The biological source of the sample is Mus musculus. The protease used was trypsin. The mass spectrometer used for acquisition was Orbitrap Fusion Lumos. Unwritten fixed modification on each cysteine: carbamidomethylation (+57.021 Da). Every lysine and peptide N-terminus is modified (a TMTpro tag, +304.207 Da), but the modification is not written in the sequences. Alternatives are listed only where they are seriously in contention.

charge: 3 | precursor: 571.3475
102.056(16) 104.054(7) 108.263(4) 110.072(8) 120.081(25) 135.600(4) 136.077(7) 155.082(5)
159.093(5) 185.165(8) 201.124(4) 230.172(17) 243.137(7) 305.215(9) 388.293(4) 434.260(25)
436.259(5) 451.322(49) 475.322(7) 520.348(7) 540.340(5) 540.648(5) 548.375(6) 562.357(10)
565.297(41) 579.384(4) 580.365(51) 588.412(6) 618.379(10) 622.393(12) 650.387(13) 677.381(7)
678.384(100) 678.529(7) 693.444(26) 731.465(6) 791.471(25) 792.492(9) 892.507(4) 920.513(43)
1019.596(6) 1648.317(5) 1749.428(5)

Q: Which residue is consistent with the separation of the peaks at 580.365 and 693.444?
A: The step is 113.079; leucine or isoleucine (L/I) has residue mass 113.084 and matches it.

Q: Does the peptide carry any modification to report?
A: No.

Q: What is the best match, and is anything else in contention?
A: EMLIEVIEK
Certainty: 99%

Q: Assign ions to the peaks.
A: 102.056 Imm-E, 104.054 Imm-M, 243.137 internal-IE, 305.215 intact tag, 434.260 b1, 451.322 y1, 562.357 y2-18, 565.297 b2, 580.365 y2, 650.387 a3, 678.384 b3, 693.444 y3, 791.471 b4, 920.513 b5, 1019.596 b6

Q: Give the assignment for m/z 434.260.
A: It is b1 at m/z 434.260: the first residue (E), charge 1+.

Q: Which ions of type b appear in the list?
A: b1, b2, b3, b4, b5 and b6.

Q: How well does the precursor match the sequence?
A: Calculation gives m/z 571.3435, hence an error of +7.0 ppm.

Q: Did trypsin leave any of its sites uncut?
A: None.